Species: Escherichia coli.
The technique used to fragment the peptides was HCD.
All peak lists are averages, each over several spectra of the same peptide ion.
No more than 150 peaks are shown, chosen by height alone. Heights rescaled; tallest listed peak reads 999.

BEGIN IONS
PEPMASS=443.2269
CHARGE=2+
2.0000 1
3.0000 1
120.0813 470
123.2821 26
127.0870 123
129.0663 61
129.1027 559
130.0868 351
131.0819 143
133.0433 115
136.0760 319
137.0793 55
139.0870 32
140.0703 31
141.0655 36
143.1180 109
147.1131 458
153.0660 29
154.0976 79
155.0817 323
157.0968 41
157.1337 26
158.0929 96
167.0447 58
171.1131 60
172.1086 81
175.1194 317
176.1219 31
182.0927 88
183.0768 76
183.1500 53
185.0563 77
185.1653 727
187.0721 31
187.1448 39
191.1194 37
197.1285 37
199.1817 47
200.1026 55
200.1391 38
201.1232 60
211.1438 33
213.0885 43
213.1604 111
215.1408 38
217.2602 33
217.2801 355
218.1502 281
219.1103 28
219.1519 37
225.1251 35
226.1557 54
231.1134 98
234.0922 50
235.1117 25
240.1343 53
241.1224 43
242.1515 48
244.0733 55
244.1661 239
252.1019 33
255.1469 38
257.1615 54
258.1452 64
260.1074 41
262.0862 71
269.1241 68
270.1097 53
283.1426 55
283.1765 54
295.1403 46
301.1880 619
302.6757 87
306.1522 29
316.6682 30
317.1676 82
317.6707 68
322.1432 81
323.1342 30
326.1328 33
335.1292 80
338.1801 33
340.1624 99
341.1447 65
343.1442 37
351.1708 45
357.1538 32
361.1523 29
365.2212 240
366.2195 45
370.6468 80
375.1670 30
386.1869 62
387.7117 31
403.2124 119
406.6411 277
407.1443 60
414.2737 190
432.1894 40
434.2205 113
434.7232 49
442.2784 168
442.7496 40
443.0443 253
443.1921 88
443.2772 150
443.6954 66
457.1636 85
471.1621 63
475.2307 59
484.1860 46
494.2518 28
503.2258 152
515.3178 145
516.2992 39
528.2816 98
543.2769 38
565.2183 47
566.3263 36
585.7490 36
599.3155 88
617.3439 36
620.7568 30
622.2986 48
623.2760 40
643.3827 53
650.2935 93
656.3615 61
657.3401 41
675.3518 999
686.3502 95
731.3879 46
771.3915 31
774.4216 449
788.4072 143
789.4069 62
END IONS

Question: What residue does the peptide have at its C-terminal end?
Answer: Residue: lysine (K).

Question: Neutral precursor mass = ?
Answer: 884.439 Da, obtained as 2 × (m/z − 1.00728).

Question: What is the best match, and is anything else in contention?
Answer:
1. QASAYFAK (prob. 99%)

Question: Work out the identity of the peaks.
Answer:
120.0813 Imm-F
129.1027 y1-H2O+
130.0868 y1-NH3+
136.0760 Imm-Y
137.0793 Imm-Y isotope
147.1131 y1+
172.1086 a2+
182.0927 b2-H2O+
183.0768 b2-NH3+
200.1026 b2+
200.1391 y2-H2O+
201.1232 y2-NH3+
218.1502 y2+
219.1519 y2+ isotope
269.1241 b3-H2O+
270.1097 b3-NH3+
322.1432 internal-SAY
340.1624 b4-H2O+
341.1447 b4-NH3+
365.2212 y3+
366.2195 y3+ isotope
434.2205 p-H2O++
434.7232 p-H2O++ isotope
503.2258 b5-H2O+
528.2816 y4+
599.3155 y5+
650.2935 b6-H2O+
686.3502 y6+